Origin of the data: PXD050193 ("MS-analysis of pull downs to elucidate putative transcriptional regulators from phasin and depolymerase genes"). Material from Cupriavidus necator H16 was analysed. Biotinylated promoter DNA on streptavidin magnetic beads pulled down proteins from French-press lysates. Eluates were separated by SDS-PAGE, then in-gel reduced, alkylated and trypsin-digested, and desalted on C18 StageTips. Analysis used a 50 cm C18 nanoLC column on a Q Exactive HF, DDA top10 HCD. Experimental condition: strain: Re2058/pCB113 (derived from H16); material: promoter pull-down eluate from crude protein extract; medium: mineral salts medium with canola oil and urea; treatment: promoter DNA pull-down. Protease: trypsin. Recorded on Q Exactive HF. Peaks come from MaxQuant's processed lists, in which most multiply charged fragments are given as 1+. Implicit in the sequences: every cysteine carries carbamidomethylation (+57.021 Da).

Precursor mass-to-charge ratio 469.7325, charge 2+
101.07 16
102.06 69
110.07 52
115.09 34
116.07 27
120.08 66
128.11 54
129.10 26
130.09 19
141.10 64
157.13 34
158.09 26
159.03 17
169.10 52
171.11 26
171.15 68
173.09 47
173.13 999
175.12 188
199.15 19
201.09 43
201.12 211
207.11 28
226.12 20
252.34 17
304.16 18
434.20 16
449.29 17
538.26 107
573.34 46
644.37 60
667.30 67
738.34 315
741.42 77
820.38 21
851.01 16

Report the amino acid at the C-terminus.
Residue: arginine (R).

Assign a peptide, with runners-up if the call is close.
SLAESFER [very strong, 98%]

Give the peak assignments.
175.12	y1
304.16	y2
538.26	y4
667.30	y5
738.34	y6
201.12	b2
158.09	y1-NH3
434.20	y3-NH3
173.13	a2
173.09	internal-AE-CO
201.09	internal-AE
102.06	imm(E)
120.08	imm(F)

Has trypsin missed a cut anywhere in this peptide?
Missed sites: 0.

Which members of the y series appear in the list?
y1, y2, y4, y5 and y6.